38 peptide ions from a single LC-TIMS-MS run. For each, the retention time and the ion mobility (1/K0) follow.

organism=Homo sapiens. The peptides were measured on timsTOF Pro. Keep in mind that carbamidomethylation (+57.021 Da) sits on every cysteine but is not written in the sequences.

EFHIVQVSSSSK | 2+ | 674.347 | 37.0 min | 0.958
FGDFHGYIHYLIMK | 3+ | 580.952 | 72.1 min | 0.875
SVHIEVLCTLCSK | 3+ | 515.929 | 55.7 min | 0.785
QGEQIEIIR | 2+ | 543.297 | 42.4 min | 0.858
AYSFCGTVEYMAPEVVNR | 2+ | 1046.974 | 73.6 min | 1.208
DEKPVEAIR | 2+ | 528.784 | 23.7 min | 0.860
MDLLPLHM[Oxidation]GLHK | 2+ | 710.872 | 49.5 min | 1.040
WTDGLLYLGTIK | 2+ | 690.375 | 82.0 min | 0.965
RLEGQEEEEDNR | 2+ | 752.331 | 14.3 min | 0.979
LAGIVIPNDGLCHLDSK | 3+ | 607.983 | 65.1 min | 0.863
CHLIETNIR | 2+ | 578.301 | 31.0 min | 0.917
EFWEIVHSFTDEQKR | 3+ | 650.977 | 71.2 min | 0.902
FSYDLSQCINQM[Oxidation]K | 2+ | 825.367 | 54.5 min | 1.067
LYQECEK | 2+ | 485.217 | 14.3 min | 0.820
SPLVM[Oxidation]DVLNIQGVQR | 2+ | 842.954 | 70.6 min | 1.058
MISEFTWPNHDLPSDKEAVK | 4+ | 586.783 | 58.5 min | 0.867
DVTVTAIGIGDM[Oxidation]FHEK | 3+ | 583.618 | 61.8 min | 0.846
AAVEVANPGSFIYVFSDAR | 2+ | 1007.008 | 92.4 min | 1.180
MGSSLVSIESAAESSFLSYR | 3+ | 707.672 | 92.3 min | 0.972
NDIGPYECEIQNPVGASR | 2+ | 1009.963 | 56.0 min | 1.134
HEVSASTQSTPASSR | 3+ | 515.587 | 15.9 min | 0.832
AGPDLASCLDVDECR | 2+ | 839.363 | 57.0 min | 1.059
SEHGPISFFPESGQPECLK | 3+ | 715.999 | 61.8 min | 0.874
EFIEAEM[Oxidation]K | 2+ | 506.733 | 30.3 min | 0.832
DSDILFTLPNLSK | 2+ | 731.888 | 88.7 min | 0.992
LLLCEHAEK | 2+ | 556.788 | 26.5 min | 0.923
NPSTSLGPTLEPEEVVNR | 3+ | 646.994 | 59.7 min | 0.893
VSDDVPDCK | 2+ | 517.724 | 21.7 min | 0.821
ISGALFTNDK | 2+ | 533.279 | 40.9 min | 0.867
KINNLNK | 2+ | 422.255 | 22.2 min | 0.780
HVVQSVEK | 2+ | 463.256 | 0.6 min | 0.818
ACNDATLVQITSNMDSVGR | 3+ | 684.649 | 68.1 min | 0.945
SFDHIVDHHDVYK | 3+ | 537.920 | 32.1 min | 0.821
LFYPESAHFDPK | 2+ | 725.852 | 49.4 min | 1.052
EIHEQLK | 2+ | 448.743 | 11.5 min | 0.805
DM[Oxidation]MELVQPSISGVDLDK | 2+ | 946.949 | 73.8 min | 1.137
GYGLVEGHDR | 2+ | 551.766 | 23.9 min | 0.900
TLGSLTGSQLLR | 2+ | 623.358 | 57.5 min | 0.948